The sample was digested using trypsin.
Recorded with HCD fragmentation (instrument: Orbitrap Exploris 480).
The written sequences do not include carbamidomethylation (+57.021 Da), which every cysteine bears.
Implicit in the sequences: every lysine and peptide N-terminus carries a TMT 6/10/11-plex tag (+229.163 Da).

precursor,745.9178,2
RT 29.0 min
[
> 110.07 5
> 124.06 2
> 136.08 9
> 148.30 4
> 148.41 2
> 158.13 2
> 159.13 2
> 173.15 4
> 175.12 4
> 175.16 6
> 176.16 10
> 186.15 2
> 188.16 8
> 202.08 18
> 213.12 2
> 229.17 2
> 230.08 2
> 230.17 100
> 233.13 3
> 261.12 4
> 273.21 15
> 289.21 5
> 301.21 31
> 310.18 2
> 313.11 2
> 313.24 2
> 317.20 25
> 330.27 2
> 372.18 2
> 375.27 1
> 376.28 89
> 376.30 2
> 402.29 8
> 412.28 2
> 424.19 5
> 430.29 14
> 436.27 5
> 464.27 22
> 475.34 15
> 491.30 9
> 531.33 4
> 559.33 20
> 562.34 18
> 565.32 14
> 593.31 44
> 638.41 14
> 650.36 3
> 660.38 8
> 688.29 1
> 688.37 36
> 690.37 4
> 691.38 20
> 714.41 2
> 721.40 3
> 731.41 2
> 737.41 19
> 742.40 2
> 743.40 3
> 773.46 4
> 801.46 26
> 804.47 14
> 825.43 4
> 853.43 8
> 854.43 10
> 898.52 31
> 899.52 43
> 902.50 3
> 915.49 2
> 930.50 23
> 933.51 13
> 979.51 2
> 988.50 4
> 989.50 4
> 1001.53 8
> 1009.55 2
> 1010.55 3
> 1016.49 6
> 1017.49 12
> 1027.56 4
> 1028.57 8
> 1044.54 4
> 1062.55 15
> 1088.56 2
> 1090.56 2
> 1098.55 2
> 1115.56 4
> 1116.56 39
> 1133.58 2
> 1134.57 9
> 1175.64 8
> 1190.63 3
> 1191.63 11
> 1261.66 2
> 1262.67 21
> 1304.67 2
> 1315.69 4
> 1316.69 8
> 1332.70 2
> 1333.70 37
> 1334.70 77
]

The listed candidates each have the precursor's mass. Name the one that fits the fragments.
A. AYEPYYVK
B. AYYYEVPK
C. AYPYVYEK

(A)

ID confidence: 0.99
Peak annotations:
136.08: imm. Y
230.17: cleaved tag
273.21: a1
301.21: b1
376.28: y1
424.19: internal PYY
436.27: a2
464.27: b2
475.34: y2
565.32: a3
593.31: b3
638.41: y3
690.37: b4
825.43: a5
853.43: b5
898.52: y5
988.50: a6
989.50: a6 13C
1009.55: y6-H2O
1016.49: b6
1027.56: y6
1115.56: b7
1190.63: y7